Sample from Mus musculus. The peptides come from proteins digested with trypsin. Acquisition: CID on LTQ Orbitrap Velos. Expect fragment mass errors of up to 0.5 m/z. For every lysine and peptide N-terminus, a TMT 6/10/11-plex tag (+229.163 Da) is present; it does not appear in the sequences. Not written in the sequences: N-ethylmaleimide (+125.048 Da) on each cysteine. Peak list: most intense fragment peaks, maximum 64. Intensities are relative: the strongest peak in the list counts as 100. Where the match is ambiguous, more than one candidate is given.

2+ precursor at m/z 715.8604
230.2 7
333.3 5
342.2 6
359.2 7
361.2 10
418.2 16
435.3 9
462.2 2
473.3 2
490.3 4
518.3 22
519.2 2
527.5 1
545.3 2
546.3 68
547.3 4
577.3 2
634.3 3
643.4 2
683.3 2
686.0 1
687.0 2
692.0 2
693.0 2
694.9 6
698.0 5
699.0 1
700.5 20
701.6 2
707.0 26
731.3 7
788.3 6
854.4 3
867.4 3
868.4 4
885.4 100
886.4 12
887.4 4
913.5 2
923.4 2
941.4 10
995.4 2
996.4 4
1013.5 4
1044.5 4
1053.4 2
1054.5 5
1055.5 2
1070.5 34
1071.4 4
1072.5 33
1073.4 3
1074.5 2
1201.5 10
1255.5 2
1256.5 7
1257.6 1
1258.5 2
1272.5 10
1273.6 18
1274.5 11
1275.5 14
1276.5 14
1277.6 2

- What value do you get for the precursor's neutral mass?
  The expression (m/z − 1.00728) × 2 evaluates to 1429.706 Da.

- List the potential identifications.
  MGQPGPGSMPSR - 99%

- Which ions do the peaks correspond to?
    333.3 a1
  342.2 y3-NH3
  359.2 y3
  361.2 b1
  418.2 b2
  490.3 y4
  518.3 a3
  546.3 b3
  547.3 b3 iso1
  577.3 y5
  634.3 y6
  643.4 b4
  683.3 b5-NH3
  700.5 b5
  701.6 b5 iso1
  707.0 precursor-H2O++
  731.3 y7
  788.3 y8
  854.4 b7
  867.4 y9-H2O
  868.4 y9-NH3
  885.4 y9
  886.4 y9 iso1
  923.4 b8-H2O
  941.4 b8
  995.4 y10-H2O
  996.4 y10-NH3
  1013.5 y10
  1044.5 a9
  1054.5 b9-H2O
  1070.5 y11
  1071.4 y11 iso1
  1072.5 b9
  1073.4 b9 iso1
  1256.5 b11
  1257.6 b11 iso1

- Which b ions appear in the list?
  b1, b2, b3, b4, b5, b7, b8, b9 and b11.

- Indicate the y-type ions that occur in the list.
  y3, y4, y5, y6, y7, y8, y9, y10 and y11.

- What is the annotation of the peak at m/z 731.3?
  The identity of the m/z 731.3 peak is y7: the last 7 residues (PGSMPSR), charge 1+.

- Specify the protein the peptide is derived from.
  Ataxin-2 (Atxn2, O70305), residues 485 to 496.